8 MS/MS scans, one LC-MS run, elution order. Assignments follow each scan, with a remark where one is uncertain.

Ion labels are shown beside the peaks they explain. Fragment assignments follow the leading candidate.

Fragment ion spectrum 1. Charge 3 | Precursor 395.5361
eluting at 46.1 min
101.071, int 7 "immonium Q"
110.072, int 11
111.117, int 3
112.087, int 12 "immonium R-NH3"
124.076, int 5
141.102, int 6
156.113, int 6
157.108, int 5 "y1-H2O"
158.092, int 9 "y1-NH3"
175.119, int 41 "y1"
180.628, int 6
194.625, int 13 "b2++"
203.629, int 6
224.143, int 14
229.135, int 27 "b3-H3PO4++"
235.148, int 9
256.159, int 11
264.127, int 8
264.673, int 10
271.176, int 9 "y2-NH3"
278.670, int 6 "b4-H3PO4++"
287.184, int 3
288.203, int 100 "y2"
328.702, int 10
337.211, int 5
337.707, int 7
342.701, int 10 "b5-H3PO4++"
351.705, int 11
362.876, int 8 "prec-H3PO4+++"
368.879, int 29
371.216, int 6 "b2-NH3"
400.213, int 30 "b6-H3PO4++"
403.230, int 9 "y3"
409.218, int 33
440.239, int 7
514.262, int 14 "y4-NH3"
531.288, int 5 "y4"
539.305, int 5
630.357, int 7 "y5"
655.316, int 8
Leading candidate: [+144.1021]-SRS[+79.9663]VQDLR, 0.95
Monoisotopic mass: 1183.5832 Da
Order not fixed by the main ion series: S1-R2

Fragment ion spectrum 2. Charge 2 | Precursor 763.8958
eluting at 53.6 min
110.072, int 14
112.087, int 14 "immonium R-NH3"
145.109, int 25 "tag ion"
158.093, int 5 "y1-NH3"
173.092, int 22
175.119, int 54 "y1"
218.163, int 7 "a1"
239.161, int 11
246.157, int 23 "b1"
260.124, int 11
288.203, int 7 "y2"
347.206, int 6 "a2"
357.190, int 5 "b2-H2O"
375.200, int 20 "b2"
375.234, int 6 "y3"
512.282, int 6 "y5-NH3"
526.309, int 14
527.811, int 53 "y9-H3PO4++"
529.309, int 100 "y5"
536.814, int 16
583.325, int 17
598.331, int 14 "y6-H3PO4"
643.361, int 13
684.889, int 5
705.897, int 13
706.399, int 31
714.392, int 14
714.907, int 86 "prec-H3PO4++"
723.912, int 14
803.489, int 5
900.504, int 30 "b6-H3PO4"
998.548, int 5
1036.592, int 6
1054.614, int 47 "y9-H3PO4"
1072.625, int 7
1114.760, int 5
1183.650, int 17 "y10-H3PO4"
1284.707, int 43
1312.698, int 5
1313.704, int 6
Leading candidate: [+144.1021]-TEPSK[+144.1021]S[+79.9663]PGSLR, 0.95
Monoisotopic mass: 1525.7745 Da
Order not fixed by the main ion series: P3-S6, P7-G8

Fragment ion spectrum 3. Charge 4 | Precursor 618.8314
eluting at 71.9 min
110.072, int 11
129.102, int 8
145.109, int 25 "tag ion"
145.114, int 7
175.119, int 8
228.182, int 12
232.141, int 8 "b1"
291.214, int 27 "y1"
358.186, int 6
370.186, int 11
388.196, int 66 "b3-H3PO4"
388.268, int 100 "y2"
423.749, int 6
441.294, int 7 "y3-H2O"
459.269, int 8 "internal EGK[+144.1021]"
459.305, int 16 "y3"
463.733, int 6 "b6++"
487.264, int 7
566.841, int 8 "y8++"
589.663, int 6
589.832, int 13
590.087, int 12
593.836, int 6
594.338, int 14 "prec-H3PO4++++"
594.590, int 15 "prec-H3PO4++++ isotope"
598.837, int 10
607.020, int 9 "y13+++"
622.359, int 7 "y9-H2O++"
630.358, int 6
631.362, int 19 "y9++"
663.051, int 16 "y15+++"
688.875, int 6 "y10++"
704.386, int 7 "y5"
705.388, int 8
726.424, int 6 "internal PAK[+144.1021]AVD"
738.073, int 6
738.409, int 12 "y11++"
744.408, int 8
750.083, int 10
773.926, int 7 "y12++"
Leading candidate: [+144.1021]-SSS[+79.9663]PAK[+144.1021]AVDEGK[+144.1021]VNMAPK[+144.1021], 0.75; or [+144.1021]-SS[+79.9663]SPAK[+144.1021]AVDEGK[+144.1021]VNMAPK[+144.1021], 0.20
Same sequence; the site is what is uncertain.

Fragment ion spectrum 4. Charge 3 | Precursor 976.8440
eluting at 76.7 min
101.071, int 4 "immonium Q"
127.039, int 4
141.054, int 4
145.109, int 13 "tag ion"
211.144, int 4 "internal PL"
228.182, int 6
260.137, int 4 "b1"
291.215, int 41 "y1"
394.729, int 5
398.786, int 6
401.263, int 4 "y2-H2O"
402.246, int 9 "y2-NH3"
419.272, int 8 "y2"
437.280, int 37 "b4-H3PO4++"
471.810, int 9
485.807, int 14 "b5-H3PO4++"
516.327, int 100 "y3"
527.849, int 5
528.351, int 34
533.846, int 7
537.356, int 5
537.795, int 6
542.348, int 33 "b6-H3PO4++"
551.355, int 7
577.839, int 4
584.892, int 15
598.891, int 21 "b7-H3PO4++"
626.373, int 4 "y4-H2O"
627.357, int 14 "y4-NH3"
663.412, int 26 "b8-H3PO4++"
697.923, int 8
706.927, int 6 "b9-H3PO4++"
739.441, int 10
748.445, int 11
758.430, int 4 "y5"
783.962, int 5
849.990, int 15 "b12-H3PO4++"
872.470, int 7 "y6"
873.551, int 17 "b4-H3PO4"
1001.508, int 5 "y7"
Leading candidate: [+144.1021]-DK[+144.1021]K[+144.1021]S[+79.9663]PLIESTANMENNQPQK[+144.1021], 0.99
Monoisotopic mass: 2927.4911 Da
Order not fixed by the main ion series: K2-M13, N16-Q17

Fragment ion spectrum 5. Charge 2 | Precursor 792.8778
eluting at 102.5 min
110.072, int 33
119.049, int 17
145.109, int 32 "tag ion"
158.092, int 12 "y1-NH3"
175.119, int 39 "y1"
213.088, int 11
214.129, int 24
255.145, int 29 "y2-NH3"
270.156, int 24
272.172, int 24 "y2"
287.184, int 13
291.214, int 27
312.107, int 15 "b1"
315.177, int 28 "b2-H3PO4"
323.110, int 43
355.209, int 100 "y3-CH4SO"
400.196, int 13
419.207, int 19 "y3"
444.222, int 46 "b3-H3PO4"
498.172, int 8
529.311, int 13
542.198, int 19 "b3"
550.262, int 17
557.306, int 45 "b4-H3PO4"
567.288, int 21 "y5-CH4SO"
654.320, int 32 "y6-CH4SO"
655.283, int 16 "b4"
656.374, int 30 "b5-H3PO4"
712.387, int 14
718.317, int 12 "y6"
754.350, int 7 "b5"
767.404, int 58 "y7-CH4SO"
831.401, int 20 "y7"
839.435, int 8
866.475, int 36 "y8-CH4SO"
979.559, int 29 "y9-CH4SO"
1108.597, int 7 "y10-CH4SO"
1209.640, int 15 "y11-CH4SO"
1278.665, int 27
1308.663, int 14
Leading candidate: [+144.1021]-S[+79.9663]TELVLSPDM[+15.9949]PR, 0.95
Monoisotopic mass: 1583.7388 Da
Order not fixed by the main ion series: T2-E3, S7-D9

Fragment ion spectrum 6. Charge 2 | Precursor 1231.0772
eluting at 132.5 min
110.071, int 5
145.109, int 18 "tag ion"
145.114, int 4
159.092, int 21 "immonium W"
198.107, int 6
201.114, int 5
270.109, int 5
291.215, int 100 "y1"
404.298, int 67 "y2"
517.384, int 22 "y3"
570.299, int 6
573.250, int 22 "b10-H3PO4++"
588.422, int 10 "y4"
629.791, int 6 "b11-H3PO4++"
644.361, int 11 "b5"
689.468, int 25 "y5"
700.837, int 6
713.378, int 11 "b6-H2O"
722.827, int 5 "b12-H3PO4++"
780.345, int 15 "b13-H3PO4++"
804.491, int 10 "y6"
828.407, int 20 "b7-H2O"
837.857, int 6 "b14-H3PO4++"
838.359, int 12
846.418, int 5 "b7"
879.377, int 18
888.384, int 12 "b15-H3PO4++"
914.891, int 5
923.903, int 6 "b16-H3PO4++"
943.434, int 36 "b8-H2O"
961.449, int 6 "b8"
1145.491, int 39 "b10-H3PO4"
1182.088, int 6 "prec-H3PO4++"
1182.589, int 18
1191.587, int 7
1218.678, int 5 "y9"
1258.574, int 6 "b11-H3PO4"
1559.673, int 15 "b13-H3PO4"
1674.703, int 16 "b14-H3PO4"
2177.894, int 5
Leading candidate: [+144.1021]-RGTGQSDDS[+79.9663]DIWDDTALIK[+144.1021], 0.95
Monoisotopic mass: 2460.1413 Da
Order not fixed by the main ion series: R1-Q5, S6-D7, S9-D10, I11-D13

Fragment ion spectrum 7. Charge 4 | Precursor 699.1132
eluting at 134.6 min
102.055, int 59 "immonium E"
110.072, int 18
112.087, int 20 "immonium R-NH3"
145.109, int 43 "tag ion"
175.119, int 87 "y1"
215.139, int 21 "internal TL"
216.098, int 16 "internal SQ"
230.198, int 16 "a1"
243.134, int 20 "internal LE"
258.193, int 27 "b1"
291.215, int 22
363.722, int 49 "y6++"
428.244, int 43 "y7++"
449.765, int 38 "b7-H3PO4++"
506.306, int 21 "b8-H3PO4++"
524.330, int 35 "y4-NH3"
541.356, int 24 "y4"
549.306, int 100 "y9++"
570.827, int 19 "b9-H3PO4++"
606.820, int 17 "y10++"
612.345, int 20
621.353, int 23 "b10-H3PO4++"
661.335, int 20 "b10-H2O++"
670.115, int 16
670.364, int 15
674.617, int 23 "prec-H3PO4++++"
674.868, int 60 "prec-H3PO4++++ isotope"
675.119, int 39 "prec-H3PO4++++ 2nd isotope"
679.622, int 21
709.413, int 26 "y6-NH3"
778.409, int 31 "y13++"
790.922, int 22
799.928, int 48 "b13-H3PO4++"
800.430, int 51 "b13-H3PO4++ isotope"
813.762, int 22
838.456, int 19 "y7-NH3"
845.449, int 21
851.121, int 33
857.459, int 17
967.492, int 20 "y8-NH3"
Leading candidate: [+144.1021]-LISQRSS[+79.9663]LETLEDIEENAPLRR, 0.55; or [+144.1021]-LISQRS[+79.9663]SLETLEDIEENAPLRR, 0.25; or [+144.1021]-LIS[+79.9663]QRSSLETLEDIEENAPLRR, 0.20
Same sequence; the site is what is uncertain.

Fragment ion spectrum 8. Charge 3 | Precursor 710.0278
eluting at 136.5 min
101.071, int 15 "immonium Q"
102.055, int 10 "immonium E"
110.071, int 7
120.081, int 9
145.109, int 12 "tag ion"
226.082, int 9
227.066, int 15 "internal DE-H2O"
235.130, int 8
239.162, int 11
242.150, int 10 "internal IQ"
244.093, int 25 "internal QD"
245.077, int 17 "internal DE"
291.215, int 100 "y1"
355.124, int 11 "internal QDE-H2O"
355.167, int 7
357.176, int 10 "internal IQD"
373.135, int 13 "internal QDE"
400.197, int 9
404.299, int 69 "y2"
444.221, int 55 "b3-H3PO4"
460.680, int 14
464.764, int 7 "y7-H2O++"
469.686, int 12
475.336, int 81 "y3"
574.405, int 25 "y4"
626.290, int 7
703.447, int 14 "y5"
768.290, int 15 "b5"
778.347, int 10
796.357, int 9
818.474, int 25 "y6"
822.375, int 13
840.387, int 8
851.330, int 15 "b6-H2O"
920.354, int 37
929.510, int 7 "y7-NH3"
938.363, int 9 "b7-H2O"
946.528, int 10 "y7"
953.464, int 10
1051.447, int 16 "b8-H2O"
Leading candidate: [+144.1021]-ETS[+79.9663]PETSLIQDEVALK[+144.1021], 0.85; or [+144.1021]-ET[+79.9663]SPETSLIQDEVALK[+144.1021], 0.15
Same sequence; the site is what is uncertain.
Monoisotopic mass: 2127.0592 Da
Order not fixed by the main ion series: E1-E5, T6-I9

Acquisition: Organism: Mus musculus. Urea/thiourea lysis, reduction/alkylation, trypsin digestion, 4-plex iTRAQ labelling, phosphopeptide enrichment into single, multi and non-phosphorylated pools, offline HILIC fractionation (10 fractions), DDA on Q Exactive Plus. Proteins were subjected to digestion with trypsin.